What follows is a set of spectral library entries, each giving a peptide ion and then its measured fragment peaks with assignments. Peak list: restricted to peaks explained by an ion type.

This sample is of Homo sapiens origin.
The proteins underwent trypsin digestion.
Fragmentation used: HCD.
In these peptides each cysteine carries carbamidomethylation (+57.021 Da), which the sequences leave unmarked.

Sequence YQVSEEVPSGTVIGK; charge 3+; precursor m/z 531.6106
129.103(5) <y1-H2O>
136.076(17) <imm. Y>
147.113(4) <y1>
157.097(7) <int PS-CO>
185.092(8) <int PS>
186.124(3) <y2-H2O>
187.108(3) <y2-NH3>
204.135(16) <y2>
217.082(8) <int SE>
259.093(5) <int EE>
275.103(6) <b2-NH3>
292.130(41) <b2>
317.219(17) <y3>
328.113(5) <int SEE-H2O>
343.162(9) <int PSGT>
345.178(4) <int SGTV>
346.124(16) <int SEE>
370.719(4) <y8-H2O 2+>
379.724(100) <y8 2+>
391.198(18) <b3>
416.288(4) <y4>
442.229(17) <int PSGTV>
445.193(17) <int VSEE>
460.220(3) <b4-H2O>
478.229(3) <b4>
517.336(3) <y5>
555.314(12) <int PSGTVI>
574.356(21) <y6>
589.263(6) <b5-H2O>
590.252(5) <b5-NH3>
607.274(7) <b5>
643.383(4) <y7-H2O>
661.389(46) <y7>
708.321(3) <a6>
718.305(10) <b6-H2O>
736.316(24) <b6>
740.430(13) <y8-H2O>
758.441(95) <y8>
Conf.: secure

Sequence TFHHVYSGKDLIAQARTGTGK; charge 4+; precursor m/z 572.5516
101.071(16) <imm. Q>
110.071(75) <imm. H>
120.081(33) <imm. F>
129.102(100) <y1-H2O>
130.085(17) <y1-NH3>
136.075(43) <imm. Y>
147.113(25) <y1>
186.123(19) <y2-H2O>
221.128(52) <a2>
386.181(24) <b3>
445.241(17) <y9 2+>
501.781(12) <y10 2+>
510.524(46) <y19 4+>
510.774(64) <y19 4+ 13C>
547.291(11) <y20 4+>
558.326(11) <y11 2+>
568.296(15) <precursor-NH3 4+>
568.545(14) <precursor-NH3 4+ 13C>
586.775(13) <b10 2+>
588.992(6) <y17 3+>
615.842(24) <y12 2+>
622.303(13) <b5>
634.678(24) <y18 3+>
680.362(29) <y19 3+>
751.904(12) <y15 2+>
818.433(16) <y8>
833.446(20) <y16 2+>
889.487(30) <y9>
1002.553(6) <y10>
Conf.: secure

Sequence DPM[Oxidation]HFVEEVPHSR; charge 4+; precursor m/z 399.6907
110.072(9) <imm. H>
120.082(31) <imm. F>
175.120(5) <y1>
185.094(7) <a2>
195.078(6) <b2-H2O>
200.110(7) <y3 2+>
201.125(6) <int VE-CO>
229.120(7) <int VE>
231.101(4) <int EE-CO>
235.121(5) <int PH>
239.632(3) <y4-H2O 2+>
241.084(6) <int EE-H2O>
245.098(3) <int PM[Oxidation]>
248.637(50) <y4 2+>
259.095(16) <int EE>
262.153(17) <y2>
298.172(7) <y5 2+>
340.152(3) <int VEE-H2O>
353.688(5) <y6-H2O 2+>
358.164(9) <int VEE>
362.692(4) <y6 2+>
370.933(14) <y12 4+>
371.185(9) <y12 4+ 13C>
382.154(6) <int PM[Oxidation]H>
418.210(31) <y7-H2O 2+>
427.215(15) <y7 2+>
476.748(6) <y8 2+>
479.240(4) <y4-NH3>
496.267(100) <y4>
497.187(3) <b4>
529.227(4) <int PM[Oxidation]HF>
595.336(11) <y5>
724.379(8) <y6>
853.425(7) <y7>
Conf.: secure